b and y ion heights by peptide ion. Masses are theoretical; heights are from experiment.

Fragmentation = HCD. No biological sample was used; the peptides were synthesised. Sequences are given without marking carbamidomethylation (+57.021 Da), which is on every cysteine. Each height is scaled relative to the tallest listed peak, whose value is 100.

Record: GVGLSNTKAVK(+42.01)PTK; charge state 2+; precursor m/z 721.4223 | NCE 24
147.113 19 y1
214.119 11 b3
327.203 26 b4
345.213 99 y3
414.235 7 b5
515.319 37 y4
558.325 27 y10++
614.387 11 y5
614.867 11 y11++
643.377 100 y12++
685.424 26 y6
813.519 9 y7
914.567 11 y8
927.526 25 b10
1028.610 20 y9
1097.631 82 b11
1115.642 47 y10
1295.732 10 b13

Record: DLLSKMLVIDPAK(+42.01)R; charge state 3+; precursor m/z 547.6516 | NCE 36
175.119 7 y1
229.118 15 b2
257.161 21 y4++
314.674 1 y5++
342.202 4 b3
345.224 4 y2
416.262 10 y3
429.234 3 b4
513.314 100 y4
557.329 2 b5
628.341 18 y5
688.370 9 b6
741.425 11 y6
801.454 10 b7
840.494 7 y7
900.522 7 b8
953.578 5 y8
1084.618 3 y9

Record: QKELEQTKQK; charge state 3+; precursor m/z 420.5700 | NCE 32
147.113 100 y1
257.161 70 b2
275.171 61 y2
403.266 35 y3
437.753 18 y7++
493.269 34 b8++
502.275 19 y8++
504.314 97 y4
628.330 18 b5
632.373 28 y5
761.415 38 y6
874.499 14 y7

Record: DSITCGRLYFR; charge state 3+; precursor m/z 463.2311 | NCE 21
203.066 9 b2
316.150 1 b3
406.232 3 y6++
417.198 1 b4
486.248 13 y7++
536.771 100 y8++
593.313 55 y9++
636.830 3 y10++

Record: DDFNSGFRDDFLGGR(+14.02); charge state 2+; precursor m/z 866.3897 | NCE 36
189.135 16 y1
231.061 8 b2
246.156 3 y2
303.178 11 y3
378.130 7 b3
416.262 7 y4
475.246 2 y8++
492.173 2 b4
548.780 2 y9++
563.330 41 y5
577.291 5 y10++
579.205 2 b5
620.807 6 y11++
677.829 3 y12++
678.357 18 y6
751.363 100 y13++
793.384 15 y7
808.876 42 y14++
939.396 13 b8
1054.422 12 b9
1169.449 24 b10
1316.518 5 b11
1429.602 3 b12
1486.623 2 b13
1543.645 5 b14

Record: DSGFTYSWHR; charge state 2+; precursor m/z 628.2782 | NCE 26
175.119 16 y1
203.066 9 b2
260.088 16 b3
312.178 20 y2
374.680 2 y5++
407.156 13 b4
425.204 14 y6++
498.257 16 y3
498.738 16 y7++
508.204 14 b5
527.249 46 y8++
570.765 29 y9++
585.289 44 y4
671.267 3 b6
748.353 62 y5
758.299 2 b7
849.400 100 y6
944.378 2 b8
996.469 11 y7
1053.490 20 y8
1081.437 5 b9

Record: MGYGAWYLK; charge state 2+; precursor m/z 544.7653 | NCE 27
147.113 10 y1
189.069 22 b2
260.197 6 y2
352.133 6 b3
409.154 2 b4
423.260 8 y3
450.734 15 y7++
609.340 12 y4
666.270 2 b6
680.377 10 y5
737.398 58 y6
829.334 1 b7
900.461 42 y7
942.418 3 b8
957.483 100 y8

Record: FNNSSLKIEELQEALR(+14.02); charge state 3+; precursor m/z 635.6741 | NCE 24
189.135 7 y1
262.119 36 b2
302.219 5 y2
315.682 10 y5++
372.224 9 y6++
373.256 18 y3
376.162 7 b3
436.745 1 y7++
463.194 5 b4
502.298 44 y4
517.269 5 b9++
557.809 2 y9++
581.791 14 b10++
621.856 6 y10++
630.357 74 y5
638.333 13 b11++
663.310 3 b6
678.398 10 y11++
702.362 10 b12++
721.914 27 y12++
743.441 13 y6
765.430 39 y13++
766.883 6 b13++
791.405 3 b7
802.402 3 b14++
822.452 100 y14++
872.484 11 y7
879.473 26 y15++
904.489 4 b8
1001.526 6 y8
1033.531 5 b9
1114.610 5 y9
1162.574 12 b10
1275.658 5 b11

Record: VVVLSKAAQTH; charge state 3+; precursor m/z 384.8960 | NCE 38
156.077 100 y1
199.144 51 b2
257.124 49 y2
328.180 10 y6++
371.696 14 y7++
385.183 11 y3
428.238 9 y8++
456.220 26 y4
477.772 2 y9++
527.257 45 y5
655.352 13 y6
742.384 22 y7
855.468 4 y8